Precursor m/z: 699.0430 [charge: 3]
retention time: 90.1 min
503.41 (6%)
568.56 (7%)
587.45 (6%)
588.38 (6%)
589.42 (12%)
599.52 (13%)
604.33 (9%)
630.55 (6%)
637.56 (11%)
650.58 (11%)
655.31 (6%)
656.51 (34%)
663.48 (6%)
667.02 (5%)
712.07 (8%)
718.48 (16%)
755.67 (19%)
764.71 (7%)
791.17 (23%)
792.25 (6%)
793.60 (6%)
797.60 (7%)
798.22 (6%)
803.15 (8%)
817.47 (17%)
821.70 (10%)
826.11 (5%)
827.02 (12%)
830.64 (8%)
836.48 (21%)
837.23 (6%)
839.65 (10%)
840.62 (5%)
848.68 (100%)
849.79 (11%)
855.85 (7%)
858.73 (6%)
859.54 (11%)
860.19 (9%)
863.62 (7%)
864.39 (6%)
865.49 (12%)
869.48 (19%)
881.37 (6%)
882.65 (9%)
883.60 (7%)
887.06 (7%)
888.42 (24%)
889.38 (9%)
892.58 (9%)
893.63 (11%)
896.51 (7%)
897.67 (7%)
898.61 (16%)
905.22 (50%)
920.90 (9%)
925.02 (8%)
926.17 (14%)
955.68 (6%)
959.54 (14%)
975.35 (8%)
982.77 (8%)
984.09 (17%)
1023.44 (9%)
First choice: GAGTIDASHAAAIAAVEAATKAK
Posterior probability: 0.99
Other candidates: -
Molecular formula: C89H151N27O31
Monoisotopic mass: 2094.1069 Da
Precursor error: +0.1 ppm
Bonds covered: 14 of 22
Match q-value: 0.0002
Protein: Pyruvate kinase (Pyk, O62619)
Position in protein: 404-426
Species: Drosophila melanogaster
Precursor neutral mass: 2094.107 Da
Residues the ladder does not order: G1-A2, H9-A10, A18-K23
Marked peaks: y(6) at 589.42, y(7) at 718.48, y(8) at 817.47, y(9) at 888.42, y(10) at 959.54, y(15)²⁺ at 712.07, y(16)²⁺ at 755.67, y(17)²⁺ at 791.17, y(18)²⁺ at 848.68, y(19)²⁺ at 905.22, y(20)²⁺ at 955.68, y(21)²⁺ at 984.09, y(21)³⁺ at 656.51, b(10) at 881.37, b(12) at 1023.44, b(14)²⁺ at 604.33, b(8)-H2O at 655.31, b(22)²⁺ or y(21)-H2O²⁺ at 975.35, y(9) iso1 at 889.38

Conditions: Origin (species): Drosophila melanogaster. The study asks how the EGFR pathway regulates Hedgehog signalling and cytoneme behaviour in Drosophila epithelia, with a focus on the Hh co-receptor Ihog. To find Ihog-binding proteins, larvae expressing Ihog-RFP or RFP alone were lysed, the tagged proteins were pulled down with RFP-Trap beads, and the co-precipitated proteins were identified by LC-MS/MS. Sample details: material: whole larvae; genotype: act-Gal4, Gal80ts > UAS-Ihog-RFP; treatment: RFP-Trap pull-down of Ihog-RFP; time: 18 h transgene expression; extract: RFP-Trap immunoprecipitate. Digestion was done with trypsin. Acquisition: CID on LTQ Orbitrap Velos. Expect fragment mass errors of up to 0.5 m/z.